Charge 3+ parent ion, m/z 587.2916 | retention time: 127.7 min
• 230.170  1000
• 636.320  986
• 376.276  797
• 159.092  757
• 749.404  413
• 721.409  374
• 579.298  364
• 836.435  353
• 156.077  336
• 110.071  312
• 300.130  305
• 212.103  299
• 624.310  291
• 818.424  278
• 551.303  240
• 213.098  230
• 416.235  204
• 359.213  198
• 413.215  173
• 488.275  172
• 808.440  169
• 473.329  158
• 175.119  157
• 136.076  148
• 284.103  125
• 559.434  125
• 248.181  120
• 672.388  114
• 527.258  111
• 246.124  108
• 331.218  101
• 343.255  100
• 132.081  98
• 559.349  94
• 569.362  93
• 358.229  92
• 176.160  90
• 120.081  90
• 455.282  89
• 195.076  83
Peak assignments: 156.08 = y1 | 213.10 = y2 | 300.13 = y3 | 413.22 = y4 | 527.26 = y5 | 624.31 = y6 | 359.21 = b1 | 416.24 = b2 | 579.30 = b3 | 636.32 = b4 | 749.40 = b5 | 836.44 = b6 | 818.42 = b6-H2O | 331.22 = a1 | 551.30 = a3 | 721.41 = a5 | 808.44 = a6 | 212.10 = internal NP | 110.07 = imm. H | 136.08 = imm. Y | 159.09 = imm. W | 230.17 = tag ion
Sequence: (tmt)-EGYGLSWNPNLSGH
Confidence: 0.99
Close rivals: none found
Formula: C76[13C]4H115N20[15N]O24; Monoisotopic mass: 1758.8528 Da; Mass error: +0.1 ppm; Explained intensity: 74%; Bonds covered: 12 of 13; Precursor neutral mass: 1758.853 Da; Peptide ends: one end was not made by the enzyme; Residues the ladder does not order: W7-N8

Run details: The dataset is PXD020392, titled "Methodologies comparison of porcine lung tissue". Derived from Sus scrofa domesticus. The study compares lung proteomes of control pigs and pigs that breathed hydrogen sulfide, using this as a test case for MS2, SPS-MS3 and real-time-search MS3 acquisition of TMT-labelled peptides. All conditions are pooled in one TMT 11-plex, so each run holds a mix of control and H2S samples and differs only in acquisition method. Sample conditions: material: lung tissue; tmt mix: control and hydrogen sulfide inhalation lung samples; fraction: fraction 4. Proteolysis was carried out with trypsin. Spectra were acquired by HCD fragmentation; the instrument was Orbitrap Fusion Lumos.